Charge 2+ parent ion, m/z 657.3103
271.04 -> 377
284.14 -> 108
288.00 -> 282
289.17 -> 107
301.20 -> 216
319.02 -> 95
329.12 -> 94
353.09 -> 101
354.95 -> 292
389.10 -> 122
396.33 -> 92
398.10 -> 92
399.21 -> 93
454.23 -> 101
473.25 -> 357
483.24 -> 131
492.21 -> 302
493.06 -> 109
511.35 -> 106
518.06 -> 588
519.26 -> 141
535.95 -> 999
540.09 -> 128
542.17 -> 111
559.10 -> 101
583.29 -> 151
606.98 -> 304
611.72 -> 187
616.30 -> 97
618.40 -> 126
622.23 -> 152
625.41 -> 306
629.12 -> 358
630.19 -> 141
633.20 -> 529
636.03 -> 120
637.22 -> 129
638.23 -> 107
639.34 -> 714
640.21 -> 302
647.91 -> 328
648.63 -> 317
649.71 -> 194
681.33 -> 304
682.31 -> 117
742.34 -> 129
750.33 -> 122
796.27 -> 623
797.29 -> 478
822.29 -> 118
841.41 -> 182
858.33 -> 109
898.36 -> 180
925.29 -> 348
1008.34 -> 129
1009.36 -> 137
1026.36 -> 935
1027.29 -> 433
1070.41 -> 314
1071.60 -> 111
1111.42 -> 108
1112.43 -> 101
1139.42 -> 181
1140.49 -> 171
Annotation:
473.25,y4
633.20,y5
796.27,y6
925.29,y7
1026.36,y8
389.10,b3
518.06,b4
681.33,b5
898.36,b7
1139.42,b9
398.10,y3-18
1111.42,a9
271.04,b2-17 or y2-17
288.00,b2 or y2
1008.34,b8-18 or y8-18
1009.36,y8-17 or b8-17
647.91,prec-18(2+)
519.26,b4 iso1
682.31,b5 iso1
1027.29,y8 iso1
Best match: MRTEYC(cam)GQLR - almost certain, 99%
Modified residues: carbamidomethylation on C6 | Molecular formula: C53H88N18O17S2 | Calculated mass: 1312.6016 Da | Explained intensity: 42% | Organism: Escherichia coli | Order taken from the database: M1-R2, Q8-L9

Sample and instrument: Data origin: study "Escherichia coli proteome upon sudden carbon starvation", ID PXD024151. Taxonomy: Escherichia coli. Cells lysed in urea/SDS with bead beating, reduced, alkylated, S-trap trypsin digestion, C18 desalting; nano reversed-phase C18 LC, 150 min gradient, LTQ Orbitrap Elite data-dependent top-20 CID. Conditions of this sample: material: cells. Cleaved with trypsin. Precursors were fragmented using CID; instrument: LTQ Orbitrap Elite. Fragment m/z values are accurate only to about 0.5.